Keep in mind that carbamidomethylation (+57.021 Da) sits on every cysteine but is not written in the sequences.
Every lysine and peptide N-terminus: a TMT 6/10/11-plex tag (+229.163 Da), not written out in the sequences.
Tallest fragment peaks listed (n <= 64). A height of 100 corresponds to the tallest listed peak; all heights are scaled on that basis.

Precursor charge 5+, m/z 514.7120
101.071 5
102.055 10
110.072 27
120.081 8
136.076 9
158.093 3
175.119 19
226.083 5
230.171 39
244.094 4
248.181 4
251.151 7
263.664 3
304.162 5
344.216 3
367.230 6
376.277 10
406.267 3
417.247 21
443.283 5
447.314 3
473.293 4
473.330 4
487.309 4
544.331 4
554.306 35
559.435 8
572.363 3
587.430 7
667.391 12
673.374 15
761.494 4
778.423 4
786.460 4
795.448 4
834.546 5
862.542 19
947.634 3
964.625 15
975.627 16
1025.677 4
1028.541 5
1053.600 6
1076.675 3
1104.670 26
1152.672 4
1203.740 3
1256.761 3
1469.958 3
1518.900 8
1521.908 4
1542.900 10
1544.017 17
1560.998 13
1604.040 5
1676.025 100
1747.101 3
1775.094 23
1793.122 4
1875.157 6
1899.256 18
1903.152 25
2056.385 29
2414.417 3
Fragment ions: 175.119 -> y1, 304.162 -> y2, 417.247 -> y3, 554.306 -> y4, 667.391 -> y5, 795.448 -> y6, 587.430 -> b1, 761.494 -> b3, 862.542 -> b4, 975.627 -> b5, 1104.670 -> b6, 1203.740 -> b7, 1560.998 -> b8, 1676.025 -> b9, 1775.094 -> b10, 1903.152 -> b11, 158.093 -> y1-NH3, 778.423 -> y6-NH3, 544.331 -> b6-NH3++, 559.435 -> a1, 834.546 -> a4, 947.634 -> a5, 1076.675 -> a6, 1747.101 -> a10, 1875.157 -> a11, 251.151 -> internal LH, 473.293 -> internal KD, 572.363 -> internal VKD, 101.071 -> imm. Q, 102.055 -> imm. E, 110.072 -> imm. H, 230.171 -> intact tag
Match: KSSTLEVKDVQLHLER
Posterior probability: 0.99
Modified residues: only the fixed ones; Formula: C105[13C]12H200N27[15N]3O33; Mass error: +1.1 ppm; Intensity explained: 67%; Bonds covered: 14 of 15; Protein: Transcription initiation factor TFIID subunit 12 (TAF12, Q16514); Neutral mass: 2568.524 Da; Residues the ladder does not order: none

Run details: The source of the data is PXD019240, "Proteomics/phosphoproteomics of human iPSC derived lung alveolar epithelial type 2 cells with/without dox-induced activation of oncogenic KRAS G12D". Species sampled: Homo sapiens. Sample details: strain: iPSC line with NKX2-1 GFP and SFTPC tdTomato reporters; material: iPSC-derived alveolar epithelial type 2 cells; genotype: doxycycline-inducible KRAS G12D in AAVS1; extract: whole proteome; tmt mix: doxycycline vs vehicle. The digestion used trypsin. Acquisition instrument: Q Exactive HF-X. The peak lists were processed by MaxQuant, which moves fragments of known charge to their 1+ m/z.